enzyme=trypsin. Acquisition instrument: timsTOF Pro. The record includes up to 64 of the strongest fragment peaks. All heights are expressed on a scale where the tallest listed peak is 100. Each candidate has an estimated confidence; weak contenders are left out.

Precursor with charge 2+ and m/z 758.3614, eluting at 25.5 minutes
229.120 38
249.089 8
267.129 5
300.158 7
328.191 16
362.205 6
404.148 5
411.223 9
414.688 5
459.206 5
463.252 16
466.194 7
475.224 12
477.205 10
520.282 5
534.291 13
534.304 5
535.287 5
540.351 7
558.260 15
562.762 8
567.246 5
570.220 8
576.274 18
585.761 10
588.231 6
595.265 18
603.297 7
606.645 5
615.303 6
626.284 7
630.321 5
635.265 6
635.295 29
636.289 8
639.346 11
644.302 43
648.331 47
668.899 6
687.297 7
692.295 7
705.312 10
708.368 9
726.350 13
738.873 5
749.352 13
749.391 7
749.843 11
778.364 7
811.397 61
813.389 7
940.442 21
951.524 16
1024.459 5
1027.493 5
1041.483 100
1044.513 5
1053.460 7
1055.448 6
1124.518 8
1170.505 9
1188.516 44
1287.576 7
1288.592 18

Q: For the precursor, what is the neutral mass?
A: With 1.00728 as the proton mass, (m/z − 1.00728) × 2 = 1514.708 Da.

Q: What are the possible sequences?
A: {"VEVM[+15.9949]TEYNATQSK": "99%"}

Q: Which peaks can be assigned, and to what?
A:
362.205  y3
463.252  y4
534.291  y5
648.331  y6
811.397  y7
940.442  y8
1041.483  y9
1188.516  y10
644.302  y11(2+)
229.120  b2
328.191  b3
475.224  b4
576.274  b5
705.312  b6
1053.460  b9
630.321  y6-H2O
1024.459  y9-NH3
1170.505  y10-H2O
585.761  y10-H2O(2+)
635.295  y11-H2O(2+)
411.223  b4-CH4SO
558.260  b5-H2O
687.297  b6-H2O
749.352  precursor-H2O(2+)
749.843  precursor-NH3(2+)
249.089  internal M[+15.9949]T
477.205  internal EVM[+15.9949]T

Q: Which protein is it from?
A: Syntaxin-1B (STX1B, P61266), residues 127 to 139.